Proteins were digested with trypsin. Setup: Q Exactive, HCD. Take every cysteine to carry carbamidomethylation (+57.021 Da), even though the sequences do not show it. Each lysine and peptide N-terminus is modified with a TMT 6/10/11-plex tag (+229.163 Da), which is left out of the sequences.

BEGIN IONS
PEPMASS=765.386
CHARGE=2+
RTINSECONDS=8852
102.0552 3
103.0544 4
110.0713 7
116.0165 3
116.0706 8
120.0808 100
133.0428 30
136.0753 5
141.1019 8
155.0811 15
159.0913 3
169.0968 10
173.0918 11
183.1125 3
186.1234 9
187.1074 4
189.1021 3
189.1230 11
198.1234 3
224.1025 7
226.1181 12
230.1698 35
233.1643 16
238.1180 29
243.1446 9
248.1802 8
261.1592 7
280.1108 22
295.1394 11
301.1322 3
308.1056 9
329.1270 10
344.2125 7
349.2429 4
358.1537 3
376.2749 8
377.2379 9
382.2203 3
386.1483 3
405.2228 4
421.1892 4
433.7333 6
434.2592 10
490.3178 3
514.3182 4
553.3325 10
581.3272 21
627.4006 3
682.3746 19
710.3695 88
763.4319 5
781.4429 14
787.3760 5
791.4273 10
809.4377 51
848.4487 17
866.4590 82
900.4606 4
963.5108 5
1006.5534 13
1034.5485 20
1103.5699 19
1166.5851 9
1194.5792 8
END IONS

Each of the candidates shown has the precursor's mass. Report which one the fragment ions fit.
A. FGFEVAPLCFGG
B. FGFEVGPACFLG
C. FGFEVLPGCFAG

Answer: B

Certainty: almost certain, 99%
Identified fragments: 189.1230 y2, 377.2379 b1, 434.2592 b2, 581.3272 b3, 710.3695 b4, 809.4377 b5, 866.4590 b6, 963.5108 b7, 1034.5485 b8, 1194.5792 b9, 791.4273 b5-H2O, 848.4487 b6-H2O, 349.2429 a1, 553.3325 a3, 682.3746 a4, 781.4429 a5, 1006.5534 a8, 1166.5851 a9, 141.1019 PA-CO internal, 155.0811 GP internal, 169.0968 PA internal, 226.1181 GPA internal, 233.1643 FL-CO internal, 261.1592 FL internal, 280.1108 CF-CO internal, 308.1056 CF internal, 329.1270 PAC internal, 386.1483 GPAC internal, 421.1892 CFL internal, 102.0552 E immonium, 120.0808 F immonium, 133.0428 C(cam) immonium, 230.1698 intact tag